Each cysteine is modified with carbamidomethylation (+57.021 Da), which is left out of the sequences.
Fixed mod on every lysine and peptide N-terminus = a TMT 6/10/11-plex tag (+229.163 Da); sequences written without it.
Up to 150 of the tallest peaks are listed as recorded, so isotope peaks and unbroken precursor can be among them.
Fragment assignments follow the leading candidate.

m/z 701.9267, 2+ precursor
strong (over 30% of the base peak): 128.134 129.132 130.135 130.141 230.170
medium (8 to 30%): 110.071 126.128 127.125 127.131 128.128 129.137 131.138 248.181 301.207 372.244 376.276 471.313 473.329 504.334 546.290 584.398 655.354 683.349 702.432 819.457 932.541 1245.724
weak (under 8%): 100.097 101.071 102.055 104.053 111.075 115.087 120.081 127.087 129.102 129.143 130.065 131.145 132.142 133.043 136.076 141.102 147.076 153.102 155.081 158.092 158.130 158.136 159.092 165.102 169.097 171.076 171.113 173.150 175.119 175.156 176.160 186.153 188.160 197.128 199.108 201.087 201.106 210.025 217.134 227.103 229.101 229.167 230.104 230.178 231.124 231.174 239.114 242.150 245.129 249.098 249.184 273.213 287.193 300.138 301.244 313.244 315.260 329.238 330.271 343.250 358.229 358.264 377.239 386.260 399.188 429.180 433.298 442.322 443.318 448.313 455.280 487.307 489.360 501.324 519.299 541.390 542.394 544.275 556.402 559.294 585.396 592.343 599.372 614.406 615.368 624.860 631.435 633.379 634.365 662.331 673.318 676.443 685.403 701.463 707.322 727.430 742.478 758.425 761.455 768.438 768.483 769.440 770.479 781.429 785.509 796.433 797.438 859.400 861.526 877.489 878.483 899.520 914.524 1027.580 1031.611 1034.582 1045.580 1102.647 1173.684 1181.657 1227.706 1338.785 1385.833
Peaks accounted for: 376.276 is y1 +K; 504.334 is y2 +Q; 633.379 is y3 +E; 819.457 is y4 +W; 932.541 is y5 +L; 1031.611 is y6 +V; 1102.647 is y7 +A; 301.207 is b1 +A; 372.244 is b2 +A; 471.313 is b3 +V; 584.398 is b4 +L; 770.479 is b5 +W; 899.520 is b6 +E; 1027.580 is b7 +Q; 358.264 is y1-H2O; 487.307 is y2-NH3; 615.368 is y3-H2O; 914.524 is y5-H2O; 273.213 is a1; 443.318 is a3; 556.402 is a4; 742.478 is a5; 101.071 is imm Q; 102.055 is imm E; 159.092 is imm W; 230.170 is cleaved tag; 126.128 is tag reporter; 127.125 is tag reporter; 127.131 is tag reporter; 128.128 is tag reporter; 128.134 is tag reporter; 129.132 is tag reporter; 129.137 is tag reporter; 129.143 is tag reporter; 130.135 is tag reporter; 130.141 is tag reporter; 131.138 is tag reporter; 131.145 is tag reporter; 132.142 is tag reporter 13C; 231.174 is cleaved tag 13C; 585.396 is b4 13C
Best candidate: AAVLWEQK, very strong
Precursor error: +0.2 ppm
Bond coverage: 7 of 7
From protein: All-trans-retinol dehydrogenase [NAD(+)] ADH7 (ADH7, P40394)
Protein positions: 24-31
Protein's organism: Homo sapiens

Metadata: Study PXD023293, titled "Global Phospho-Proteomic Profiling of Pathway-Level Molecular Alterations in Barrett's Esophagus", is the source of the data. The origin of the sample is Homo sapiens. Sample conditions: material: esophageal biopsy; multiplexed: Barrett's esophagus, paired adjacent normal and non-Barrett's control biopsies. Digest: trypsin. Instrument | Q Exactive HF-X. Fragments with a clear isotope pattern were recalculated as singly charged ions.